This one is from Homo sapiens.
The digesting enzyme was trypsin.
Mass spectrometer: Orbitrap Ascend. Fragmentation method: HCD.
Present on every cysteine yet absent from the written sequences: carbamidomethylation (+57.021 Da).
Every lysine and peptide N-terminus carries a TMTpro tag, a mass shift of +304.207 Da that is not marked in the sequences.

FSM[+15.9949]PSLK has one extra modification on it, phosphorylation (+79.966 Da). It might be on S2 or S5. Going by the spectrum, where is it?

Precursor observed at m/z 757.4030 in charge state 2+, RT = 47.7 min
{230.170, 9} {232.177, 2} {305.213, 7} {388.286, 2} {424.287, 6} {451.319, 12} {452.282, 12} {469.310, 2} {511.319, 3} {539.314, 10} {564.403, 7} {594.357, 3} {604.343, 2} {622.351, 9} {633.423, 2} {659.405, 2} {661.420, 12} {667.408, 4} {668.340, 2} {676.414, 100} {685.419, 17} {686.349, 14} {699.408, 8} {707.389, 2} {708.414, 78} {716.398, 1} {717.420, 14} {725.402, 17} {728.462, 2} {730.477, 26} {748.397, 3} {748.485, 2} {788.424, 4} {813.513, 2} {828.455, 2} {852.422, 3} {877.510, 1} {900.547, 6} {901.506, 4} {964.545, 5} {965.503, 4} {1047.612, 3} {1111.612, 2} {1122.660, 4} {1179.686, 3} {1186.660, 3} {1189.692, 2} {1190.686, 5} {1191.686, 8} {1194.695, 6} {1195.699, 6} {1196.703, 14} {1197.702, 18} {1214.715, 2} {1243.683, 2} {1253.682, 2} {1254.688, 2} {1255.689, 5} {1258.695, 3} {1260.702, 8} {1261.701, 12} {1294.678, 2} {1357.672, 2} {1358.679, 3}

The modified site is S5, giving FSM[+15.9949]PS[+79.9663]LK. On the basis of b2 at 539.314, b3 at 686.349 and y4 at 828.455, the site that fits is S5, not S2.

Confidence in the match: 99%
Annotation: [(708.414, "parent-H3PO4^2"), (730.477, "y4-H3PO4"), (725.402, "parent-CH4SO^2"), (686.349, "b3"), (452.282, "b1"), (451.319, "y1"), (539.314, "b2"), (622.351, "b3-CH4SO"), (305.213, "cleaved tag"), (564.403, "y2"), (424.287, "a1"), (964.545, "y6-H3PO4"), (965.503, "b6-H3PO4"), (852.422, "b5-H3PO4"), (511.319, "a2"), (748.397, "parent-H2O^2"), (828.455, "y4"), (633.423, "y3-H3PO4"), (668.340, "b3-H2O"), (877.510, "y5-H3PO4")]